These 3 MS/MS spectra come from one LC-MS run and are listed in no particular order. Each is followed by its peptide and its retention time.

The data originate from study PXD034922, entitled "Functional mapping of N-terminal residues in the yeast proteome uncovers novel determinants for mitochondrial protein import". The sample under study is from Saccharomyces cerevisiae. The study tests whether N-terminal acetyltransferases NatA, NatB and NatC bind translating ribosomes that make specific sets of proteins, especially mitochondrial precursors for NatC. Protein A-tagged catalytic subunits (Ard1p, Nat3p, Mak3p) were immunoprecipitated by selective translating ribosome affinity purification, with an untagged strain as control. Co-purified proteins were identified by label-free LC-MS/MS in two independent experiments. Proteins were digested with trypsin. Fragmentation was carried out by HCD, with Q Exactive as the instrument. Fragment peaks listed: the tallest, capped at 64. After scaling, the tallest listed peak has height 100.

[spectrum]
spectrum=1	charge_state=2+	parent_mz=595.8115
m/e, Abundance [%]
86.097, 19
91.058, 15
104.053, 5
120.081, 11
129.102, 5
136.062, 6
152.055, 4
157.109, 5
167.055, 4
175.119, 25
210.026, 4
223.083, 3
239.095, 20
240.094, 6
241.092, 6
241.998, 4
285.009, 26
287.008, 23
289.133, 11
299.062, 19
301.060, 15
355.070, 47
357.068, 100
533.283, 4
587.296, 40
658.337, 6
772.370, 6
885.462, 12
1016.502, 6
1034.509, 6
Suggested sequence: RMGIAENLMR
ID confidence: 0.99
Matched peaks: 86.097 -> imm L/I | 104.053 -> imm M | 157.109 -> y(1)-H2O | 175.119 -> y(1) | 289.133 -> y(2)-NH3 | 533.283 -> y(4) | 587.296 -> parent-NH3(2+) | 658.337 -> b(6) | 772.370 -> b(7) | 885.462 -> b(8) | 1016.502 -> b(9) | 1034.509 -> y(9)
RT: 33.3 min

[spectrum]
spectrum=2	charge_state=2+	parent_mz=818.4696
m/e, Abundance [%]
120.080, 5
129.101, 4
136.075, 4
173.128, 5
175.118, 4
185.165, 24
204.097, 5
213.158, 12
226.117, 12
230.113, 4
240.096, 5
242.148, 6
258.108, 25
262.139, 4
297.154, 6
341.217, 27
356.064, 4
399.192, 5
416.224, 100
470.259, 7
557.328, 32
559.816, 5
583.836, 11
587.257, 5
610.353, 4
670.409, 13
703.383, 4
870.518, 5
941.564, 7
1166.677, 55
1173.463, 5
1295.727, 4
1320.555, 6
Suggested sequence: VIQEPQATVLPVVDK
ID confidence: 0.99
Matched peaks: 129.101 -> y(1)-H2O | 185.165 -> a(2) | 213.158 -> b(2) | 226.117 -> internal PQ | 230.113 -> internal QE-CO | 240.096 -> internal QE-H2O | 242.148 -> internal IQ | 258.108 -> internal QE | 262.139 -> y(2) | 297.154 -> internal PQA | 341.217 -> b(3) | 470.259 -> b(4) | 557.328 -> y(5) | 583.836 -> y(11)(2+) | 610.353 -> internal PQATVL | 670.409 -> y(6) | 703.383 -> y(13)-H2O(2+) | 870.518 -> y(8) | 941.564 -> y(9) | 1166.677 -> y(11) | 1295.727 -> y(12)
RT: 49.7 min

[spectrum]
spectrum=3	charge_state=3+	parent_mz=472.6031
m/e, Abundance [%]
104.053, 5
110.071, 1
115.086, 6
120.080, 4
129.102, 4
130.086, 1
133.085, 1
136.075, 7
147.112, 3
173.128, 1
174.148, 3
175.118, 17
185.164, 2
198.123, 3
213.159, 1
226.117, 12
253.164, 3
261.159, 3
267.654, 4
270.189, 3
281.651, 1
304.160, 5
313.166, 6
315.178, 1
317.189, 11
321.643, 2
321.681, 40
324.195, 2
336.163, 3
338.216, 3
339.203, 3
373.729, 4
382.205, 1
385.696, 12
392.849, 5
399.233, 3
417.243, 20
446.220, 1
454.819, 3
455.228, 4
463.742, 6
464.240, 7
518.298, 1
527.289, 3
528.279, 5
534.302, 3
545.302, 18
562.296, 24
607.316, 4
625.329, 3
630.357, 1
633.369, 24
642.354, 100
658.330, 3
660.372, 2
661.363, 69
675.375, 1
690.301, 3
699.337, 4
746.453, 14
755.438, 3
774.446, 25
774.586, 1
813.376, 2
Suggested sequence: LREYVLPQLER
ID confidence: 0.99
Matched peaks: 136.075 -> imm Y | 175.118 -> y(1) | 185.164 -> internal VL-CO | 198.123 -> internal PQ-CO | 213.159 -> internal VL | 226.117 -> internal PQ | 253.164 -> b(2)-NH3 | 270.189 -> b(2) | 281.651 -> b(4)(2+) | 304.160 -> y(2) | 313.166 -> y(5)-NH3(2+) | 321.681 -> y(5)(2+) | 339.203 -> internal LPQ | 382.205 -> b(3)-NH3 | 399.233 -> b(3) | 417.243 -> y(3) | 527.289 -> y(4)-H2O | 528.279 -> y(4)-NH3 | 534.302 -> a(4) | 545.302 -> y(4) | 562.296 -> b(4) | 625.329 -> y(5)-NH3 | 633.369 -> a(5) | 642.354 -> y(5) | 661.363 -> b(5) | 746.453 -> a(6) | 755.438 -> y(6) | 774.446 -> b(6)
RT: 42.3 min